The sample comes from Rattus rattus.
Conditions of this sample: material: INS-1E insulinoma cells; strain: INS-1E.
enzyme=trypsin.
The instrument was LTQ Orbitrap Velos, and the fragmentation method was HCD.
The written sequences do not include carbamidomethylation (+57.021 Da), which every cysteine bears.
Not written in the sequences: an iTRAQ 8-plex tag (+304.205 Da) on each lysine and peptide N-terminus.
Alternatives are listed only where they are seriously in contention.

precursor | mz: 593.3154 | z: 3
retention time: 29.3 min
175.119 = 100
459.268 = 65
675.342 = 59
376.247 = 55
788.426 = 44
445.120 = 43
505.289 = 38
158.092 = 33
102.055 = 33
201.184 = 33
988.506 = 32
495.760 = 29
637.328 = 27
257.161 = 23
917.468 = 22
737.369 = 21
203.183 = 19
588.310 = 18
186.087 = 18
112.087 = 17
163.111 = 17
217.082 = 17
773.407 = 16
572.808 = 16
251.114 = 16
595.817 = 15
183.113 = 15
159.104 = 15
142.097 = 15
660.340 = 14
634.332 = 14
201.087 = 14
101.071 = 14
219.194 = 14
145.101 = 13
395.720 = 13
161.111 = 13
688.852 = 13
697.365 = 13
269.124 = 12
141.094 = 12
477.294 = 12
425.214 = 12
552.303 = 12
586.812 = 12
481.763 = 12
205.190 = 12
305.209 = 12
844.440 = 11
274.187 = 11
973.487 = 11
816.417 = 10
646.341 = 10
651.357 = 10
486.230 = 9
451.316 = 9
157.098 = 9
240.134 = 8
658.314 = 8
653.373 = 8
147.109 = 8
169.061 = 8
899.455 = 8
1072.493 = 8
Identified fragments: y1 +R 175.12; y2 +V 274.19; y4 +GQ 459.27; y5 +E 588.31; y6 +S 675.34; y7 +L 788.43; y8 +E 917.47; y9 +A 988.51; y10^2+ +R 572.81; y11^2+ +E 637.33; b1 +A 376.25; b2 +E 505.29; b3 +E 634.33; b4^2+ +R 395.72; b6^2+ +AE 495.76; b7^2+ +L 552.30; b8^2+ +S 595.82; b9^2+ +E 660.34; b10^2+ +G 688.85; y1-17 158.09; y2-17 257.16; y6-17 658.31; y8-18 899.46; b4-17 773.41; b5-17 844.44; b6-17 973.49; b8-18^2+ 586.81; a2 477.29; int GQ 186.09; int AE 201.09; int SE 217.08; int EERA 486.23; imm(Q) 101.07; imm(E) 102.06; imm(R-17) 112.09; tag ion 305.21
Best match: AEERAELSEGQVR
Conf.: very strong, 99%
Other contenders: none in contention
Modifications: only the fixed ones
Share of listed intensity explained: 69%
Bond coverage: 12 of 12
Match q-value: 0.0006
Neutral mass: 1776.924 Da
Order not fixed by the main ion series: none